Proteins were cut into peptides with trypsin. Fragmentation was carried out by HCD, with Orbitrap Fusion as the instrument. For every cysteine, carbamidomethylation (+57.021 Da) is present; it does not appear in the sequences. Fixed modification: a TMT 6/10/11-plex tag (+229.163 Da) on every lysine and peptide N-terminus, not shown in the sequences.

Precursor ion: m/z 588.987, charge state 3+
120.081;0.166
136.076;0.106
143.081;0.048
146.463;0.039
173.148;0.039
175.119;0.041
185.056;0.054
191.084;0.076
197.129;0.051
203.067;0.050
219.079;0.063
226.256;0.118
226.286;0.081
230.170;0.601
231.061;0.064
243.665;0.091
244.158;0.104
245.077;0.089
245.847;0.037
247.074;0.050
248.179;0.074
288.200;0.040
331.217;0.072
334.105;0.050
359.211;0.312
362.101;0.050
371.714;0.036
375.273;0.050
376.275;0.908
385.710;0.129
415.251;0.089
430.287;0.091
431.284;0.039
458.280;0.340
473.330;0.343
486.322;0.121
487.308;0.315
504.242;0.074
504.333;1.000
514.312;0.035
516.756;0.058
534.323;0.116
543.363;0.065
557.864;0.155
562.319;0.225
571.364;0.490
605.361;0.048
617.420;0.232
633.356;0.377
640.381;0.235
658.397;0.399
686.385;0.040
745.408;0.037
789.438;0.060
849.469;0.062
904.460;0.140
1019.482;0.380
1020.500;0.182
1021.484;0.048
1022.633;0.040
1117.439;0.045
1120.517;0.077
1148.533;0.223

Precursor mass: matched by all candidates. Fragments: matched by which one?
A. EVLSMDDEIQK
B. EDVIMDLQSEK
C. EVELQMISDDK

A
Match counts for b and y ions: 11 for A, 3 for B and 3 for C.

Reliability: high, 99%
Ions assigned: 376.275 [y1], 504.333 [y2], 617.420 [y3], 359.211 [b1], 458.280 [b2], 571.364 [b3], 658.397 [b4], 789.438 [b5], 904.460 [b6], 1019.482 [b7], 1148.533 [b8], 486.322 [y2-18], 487.308 [y2-17], 244.158 [y2-17^2+], 640.381 [b4-18], 331.217 [a1], 430.287 [a2], 543.363 [a3], 191.084 [int SM-28], 203.067 [int DD-28], 219.079 [int SM], 231.061 [int DD], 245.077 [int DE], 247.074 [int MD], 334.105 [int SMD], 362.101 [int MDD], 230.170 [intact tag]